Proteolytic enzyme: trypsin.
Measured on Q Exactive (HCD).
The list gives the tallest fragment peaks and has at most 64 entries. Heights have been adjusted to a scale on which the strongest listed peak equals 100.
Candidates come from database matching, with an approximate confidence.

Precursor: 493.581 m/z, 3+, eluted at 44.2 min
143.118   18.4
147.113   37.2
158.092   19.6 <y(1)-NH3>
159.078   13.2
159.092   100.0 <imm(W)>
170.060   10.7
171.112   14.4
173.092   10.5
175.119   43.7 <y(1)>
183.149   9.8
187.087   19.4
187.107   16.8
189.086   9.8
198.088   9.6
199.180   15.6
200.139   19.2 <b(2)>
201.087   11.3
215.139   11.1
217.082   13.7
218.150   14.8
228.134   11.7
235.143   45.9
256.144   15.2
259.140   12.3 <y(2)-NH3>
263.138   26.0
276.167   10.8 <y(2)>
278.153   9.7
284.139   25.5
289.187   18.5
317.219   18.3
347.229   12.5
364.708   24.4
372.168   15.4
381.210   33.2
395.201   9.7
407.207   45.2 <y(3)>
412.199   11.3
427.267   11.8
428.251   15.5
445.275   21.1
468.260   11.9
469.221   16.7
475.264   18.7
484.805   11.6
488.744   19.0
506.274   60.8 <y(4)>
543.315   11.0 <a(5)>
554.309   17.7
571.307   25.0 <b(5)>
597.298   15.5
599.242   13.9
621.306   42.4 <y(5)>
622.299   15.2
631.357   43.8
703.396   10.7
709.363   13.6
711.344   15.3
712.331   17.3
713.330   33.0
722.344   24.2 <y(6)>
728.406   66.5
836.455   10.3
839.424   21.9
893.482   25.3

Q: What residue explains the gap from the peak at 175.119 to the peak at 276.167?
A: The distance between the peaks is 101.048, which fits the residue mass of threonine (T), 101.048.

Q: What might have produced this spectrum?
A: {"KAEELWTDVMTR": "99%"}

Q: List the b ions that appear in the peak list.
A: b2 and b5.